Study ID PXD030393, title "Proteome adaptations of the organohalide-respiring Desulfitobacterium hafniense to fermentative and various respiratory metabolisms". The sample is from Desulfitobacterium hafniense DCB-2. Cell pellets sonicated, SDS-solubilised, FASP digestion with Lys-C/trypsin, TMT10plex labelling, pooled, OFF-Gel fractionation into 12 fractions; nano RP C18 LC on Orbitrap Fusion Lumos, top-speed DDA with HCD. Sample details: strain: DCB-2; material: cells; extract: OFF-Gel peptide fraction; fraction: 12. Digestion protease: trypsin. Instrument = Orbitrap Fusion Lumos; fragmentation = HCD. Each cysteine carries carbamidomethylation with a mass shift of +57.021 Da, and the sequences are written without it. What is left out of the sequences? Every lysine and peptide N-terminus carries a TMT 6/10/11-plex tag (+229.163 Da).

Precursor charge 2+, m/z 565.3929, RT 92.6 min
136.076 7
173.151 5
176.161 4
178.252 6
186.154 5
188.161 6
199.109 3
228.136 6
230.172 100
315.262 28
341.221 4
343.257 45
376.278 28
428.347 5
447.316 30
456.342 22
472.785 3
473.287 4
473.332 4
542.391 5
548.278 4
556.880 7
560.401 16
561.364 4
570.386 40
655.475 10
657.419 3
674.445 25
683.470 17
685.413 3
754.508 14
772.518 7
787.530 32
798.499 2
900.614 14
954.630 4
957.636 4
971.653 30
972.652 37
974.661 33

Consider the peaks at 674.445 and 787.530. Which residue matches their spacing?
With a residue mass of 113.084, leucine or isoleucine (L/I) matches the gap of 113.085.

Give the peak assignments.
376.278 (y1); 447.316 (y2); 674.445 (y5); 787.530 (y6); 343.257 (b1); 456.342 (b2); 683.470 (b5); 754.508 (b6); 657.419 (y5-NH3); 315.262 (a1); 428.347 (a2); 655.475 (a5); 556.880 (p-NH3 2+); 228.136 (internal GVA); 341.221 (internal LGVA); 230.172 (tag ion)

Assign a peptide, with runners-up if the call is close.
{"ILGVAAK": "strong, 85%"}

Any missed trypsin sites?
No missed cleavages.

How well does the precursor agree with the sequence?
Against the calculated m/z of 565.3891, the error is +6.7 ppm.